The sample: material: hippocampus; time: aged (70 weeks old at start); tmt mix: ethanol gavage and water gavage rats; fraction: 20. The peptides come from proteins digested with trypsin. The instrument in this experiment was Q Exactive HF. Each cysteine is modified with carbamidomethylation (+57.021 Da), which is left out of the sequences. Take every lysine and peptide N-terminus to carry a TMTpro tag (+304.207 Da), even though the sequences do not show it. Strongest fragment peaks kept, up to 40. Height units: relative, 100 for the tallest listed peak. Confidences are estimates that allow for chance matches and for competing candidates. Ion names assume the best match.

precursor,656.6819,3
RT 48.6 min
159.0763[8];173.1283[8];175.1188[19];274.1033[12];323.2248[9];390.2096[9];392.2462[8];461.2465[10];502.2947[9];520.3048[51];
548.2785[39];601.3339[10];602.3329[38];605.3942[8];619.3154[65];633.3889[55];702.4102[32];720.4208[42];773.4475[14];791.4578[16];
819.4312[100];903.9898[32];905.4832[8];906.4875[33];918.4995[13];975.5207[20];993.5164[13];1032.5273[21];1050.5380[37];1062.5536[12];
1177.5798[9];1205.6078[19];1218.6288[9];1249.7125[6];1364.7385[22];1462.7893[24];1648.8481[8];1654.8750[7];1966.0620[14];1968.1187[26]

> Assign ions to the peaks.
175.1188 y1 +R
390.2096 y3 +SQ
461.2465 y4 +A
548.2785 y5 +S
619.3154 y6 +A
819.4312 y8 +SL
918.4995 y9 +V
975.5207 y10 +G
1062.5536 y11 +S
1177.5798 y12 +D
392.2462 b1 +S
520.3048 b2 +Q
633.3889 b3 +I
720.4208 b4 +S
791.4578 b5 +A
906.4875 b6 +D
993.5164 b7 +S
1050.5380 b8 +G
502.2947 b2-H2O
702.4102 b4-H2O
773.4475 b5-H2O
1032.5273 b8-H2O
1218.6288 b10-H2O
1648.8481 b15-NH3
605.3942 a3
159.0763 int(SA)
274.1033 int(SAD)

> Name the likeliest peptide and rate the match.
SQISADSGVSLASASQR
How sure: 99%

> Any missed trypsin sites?
Missed cleavages: none.